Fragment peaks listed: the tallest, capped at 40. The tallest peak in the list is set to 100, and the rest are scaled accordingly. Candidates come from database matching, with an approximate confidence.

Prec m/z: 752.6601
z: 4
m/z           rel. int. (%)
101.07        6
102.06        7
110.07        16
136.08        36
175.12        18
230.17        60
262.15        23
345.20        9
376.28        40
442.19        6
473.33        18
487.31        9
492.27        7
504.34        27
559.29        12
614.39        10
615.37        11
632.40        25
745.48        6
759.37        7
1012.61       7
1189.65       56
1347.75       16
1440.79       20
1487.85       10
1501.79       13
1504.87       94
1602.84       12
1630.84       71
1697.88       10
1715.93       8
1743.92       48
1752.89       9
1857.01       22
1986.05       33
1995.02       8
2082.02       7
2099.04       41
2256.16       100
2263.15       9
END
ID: [TMT6plex]-EQESEK[TMT6plex]PSQELLEYNIQQK[TMT6plex] (0.99)
Mods: a TMT 6/10/11-plex tag on the N-terminus, a TMT 6/10/11-plex tag on K6 and a TMT 6/10/11-plex tag on K19
Molecular formula: C123[13C]12H218N29[15N]3O44
Precursor mass error: -0.2 ppm
Intensity explained: 54%
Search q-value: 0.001
From protein: A-kinase anchor protein 9 (AKAP9, Q99996)
Neutral mass: 3006.611 Da
Ions assigned: 1630.84 b10 | 230.17 cleaved tag | 1189.65 b6 | 1743.92 b11 | 376.28 y1 | 136.08 Imm-Y | 1986.05 b13 | 504.34 y2 | 632.40 y3 | 1857.01 b12 | 1501.79 b9 | 1602.84 a10 | 615.37 y3-NH3 | 614.39 y3-H2O | 487.31 y2-NH3 | 2263.15 b15 | 1715.93 a11 | 102.06 Imm-E | 745.48 y4 | 442.19 int PSQE | 101.07 Imm-Q

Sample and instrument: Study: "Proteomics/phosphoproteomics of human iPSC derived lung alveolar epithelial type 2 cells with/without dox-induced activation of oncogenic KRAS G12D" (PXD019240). organism=Homo sapiens. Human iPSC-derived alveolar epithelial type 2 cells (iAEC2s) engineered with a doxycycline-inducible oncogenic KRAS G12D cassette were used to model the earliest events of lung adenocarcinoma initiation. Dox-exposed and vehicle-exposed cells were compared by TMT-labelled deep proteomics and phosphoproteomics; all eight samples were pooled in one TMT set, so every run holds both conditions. Sample details: strain: iPSC line with NKX2-1 GFP and SFTPC tdTomato reporters; material: iPSC-derived alveolar epithelial type 2 cells; genotype: doxycycline-inducible KRAS G12D in AAVS1; extract: whole proteome; tmt mix: doxycycline vs vehicle. Protein cleavage by trypsin. Mass spectrometer: Q Exactive HF-X. Fragments with a clear isotope pattern were recalculated as singly charged ions.